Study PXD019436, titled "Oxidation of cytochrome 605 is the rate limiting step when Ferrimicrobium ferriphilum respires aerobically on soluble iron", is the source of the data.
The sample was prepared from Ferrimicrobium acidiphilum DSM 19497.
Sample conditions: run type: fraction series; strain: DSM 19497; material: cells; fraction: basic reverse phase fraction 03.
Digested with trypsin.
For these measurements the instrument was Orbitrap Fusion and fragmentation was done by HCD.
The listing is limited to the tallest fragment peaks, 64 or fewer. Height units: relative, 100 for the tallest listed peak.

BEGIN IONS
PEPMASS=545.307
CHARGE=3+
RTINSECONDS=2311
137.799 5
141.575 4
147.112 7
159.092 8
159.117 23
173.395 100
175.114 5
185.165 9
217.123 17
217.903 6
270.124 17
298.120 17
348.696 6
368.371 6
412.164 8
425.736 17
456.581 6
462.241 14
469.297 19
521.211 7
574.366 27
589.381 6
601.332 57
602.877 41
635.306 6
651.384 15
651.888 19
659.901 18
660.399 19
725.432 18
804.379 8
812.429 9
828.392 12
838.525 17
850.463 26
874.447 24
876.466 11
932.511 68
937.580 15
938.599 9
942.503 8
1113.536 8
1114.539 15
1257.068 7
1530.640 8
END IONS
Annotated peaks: 147.112 = y1, 159.092 = imm. W, 298.120 = b2-H2O, 412.164 = b3-H2O, 469.297 = y8++, 574.366 = y10++, 602.877 = y11++, 651.384 = y12-NH3++, 651.888 = y12-NH3++ iso1, 659.901 = y12++, 660.399 = y12++ iso1, 725.432 = y6, 838.525 = y7, 937.580 = y8
Peptide candidates:
1. EWNGPIVIHVLTQK	99%
Modifications: none; Molecular formula: C76H120N20O20; Monoisotopic mass: 1632.8988 Da; Backbone bonds with an ion: 7 of 13; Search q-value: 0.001; Protein: 1-deoxy-D-xylulose-5-phosphate synthase (dxs, A0A0D8FYS9); Species: Ferrimicrobium acidiphilum; Observed mass: 1632.899 Da